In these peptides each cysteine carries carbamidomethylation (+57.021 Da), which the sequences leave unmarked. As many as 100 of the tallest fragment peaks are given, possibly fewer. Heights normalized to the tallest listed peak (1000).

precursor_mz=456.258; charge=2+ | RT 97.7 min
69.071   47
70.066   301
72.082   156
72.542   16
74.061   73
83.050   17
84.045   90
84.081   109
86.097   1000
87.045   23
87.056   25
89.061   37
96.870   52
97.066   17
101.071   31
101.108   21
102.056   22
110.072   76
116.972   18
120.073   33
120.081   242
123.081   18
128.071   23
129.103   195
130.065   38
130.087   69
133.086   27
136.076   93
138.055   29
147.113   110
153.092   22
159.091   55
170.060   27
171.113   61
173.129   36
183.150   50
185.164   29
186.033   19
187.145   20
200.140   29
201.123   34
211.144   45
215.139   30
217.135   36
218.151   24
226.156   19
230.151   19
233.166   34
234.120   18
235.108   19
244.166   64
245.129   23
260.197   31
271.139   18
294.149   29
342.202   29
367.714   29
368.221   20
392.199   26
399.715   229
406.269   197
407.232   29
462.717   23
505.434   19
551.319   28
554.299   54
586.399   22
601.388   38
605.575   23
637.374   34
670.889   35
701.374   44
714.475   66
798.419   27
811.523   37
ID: LPFFLM[+15.9949]K, high
Modifications: oxidation on M6
Elemental formula: C46H70N8O9S
Theoretical neutral mass: 910.4986 Da
Explained intensity: 57%
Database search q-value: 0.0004
Protein match: Uncharacterized protein YGR237C (YGR237C, P50089)
Location: 501-507
Organism: Saccharomyces cerevisiae
Precursor neutral mass: 910.501 Da
Ions assigned:
70.066	imm(P)
84.081	imm(K-NH3)
86.097	imm(L/I)
101.108	imm(K)
120.081	imm(F)
129.103	y1-H2O
130.087	y1-NH3
147.113	y1
183.150	a2
211.144	b2
217.135	internal PF-CO
230.151	y2-CH4SO
245.129	internal PF
294.149	y2
367.714	y6-CH4SO(2+)
392.199	internal PFF
399.715	y6(2+)
407.232	y3
554.299	y4
637.374	y5-CH4SO
701.374	y5
798.419	y6

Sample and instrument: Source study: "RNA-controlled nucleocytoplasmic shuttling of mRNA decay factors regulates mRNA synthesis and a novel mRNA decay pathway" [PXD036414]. This one is from Saccharomyces cerevisiae. Experimental condition: treatment: anti-FLAG pull-down (bait Xrn1-FLAG); extract: SDS-PAGE in-gel tryptic digest. Proteins were proteolysed with trypsin. The fragmentation method was HCD, and the measurements were made on Q Exactive.